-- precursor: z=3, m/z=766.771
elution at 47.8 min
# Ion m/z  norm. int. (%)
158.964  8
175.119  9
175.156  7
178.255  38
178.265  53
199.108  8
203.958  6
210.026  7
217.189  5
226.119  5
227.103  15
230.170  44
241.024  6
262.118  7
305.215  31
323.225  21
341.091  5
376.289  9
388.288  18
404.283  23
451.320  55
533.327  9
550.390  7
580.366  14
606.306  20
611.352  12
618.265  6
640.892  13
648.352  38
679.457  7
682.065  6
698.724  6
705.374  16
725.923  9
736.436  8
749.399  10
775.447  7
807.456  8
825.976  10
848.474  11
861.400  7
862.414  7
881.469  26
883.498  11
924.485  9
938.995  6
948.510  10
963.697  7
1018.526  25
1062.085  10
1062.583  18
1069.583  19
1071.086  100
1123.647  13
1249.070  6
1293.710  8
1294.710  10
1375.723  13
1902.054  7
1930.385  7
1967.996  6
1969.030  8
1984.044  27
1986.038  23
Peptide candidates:
* [TMTpro]-VEDTVK[TMTpro]HDWEK[TMTpro] | 99%
Formula: C85[13C]21H167N19[15N]6O30 | Monoisotopic mass: 2297.2837 Da | Matched intensity: 32% | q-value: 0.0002 | Protein match: Thioredoxin reductase 1, cytoplasmic (Txnrd1, Q9JMH6) | Taxon: Mus musculus | Neutral mass: 2297.291 Da | Stretches of unproven order: D8-W9
Peak identities: whole tag 305.215, a1+ 376.289, b1+ 404.283, y1+ 451.320, b2+ 533.327, y2+ 580.366, b6++ 640.892, b3+ 648.352, y6++ 725.923, b4+ 749.399, y7++ 775.447, y8++ 825.976, b5+ 848.474, y4+ 881.469, y9++ 883.498, b10++ 924.485, y10-H2O++ 938.995, y5+ 1018.526

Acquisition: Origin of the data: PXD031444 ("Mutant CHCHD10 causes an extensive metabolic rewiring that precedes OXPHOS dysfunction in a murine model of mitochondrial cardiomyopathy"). The sample material stems from Mus musculus. Sample details: material: heart. enzyme=trypsin. The instrument in this experiment was Orbitrap Fusion Lumos; ions were fragmented by HCD.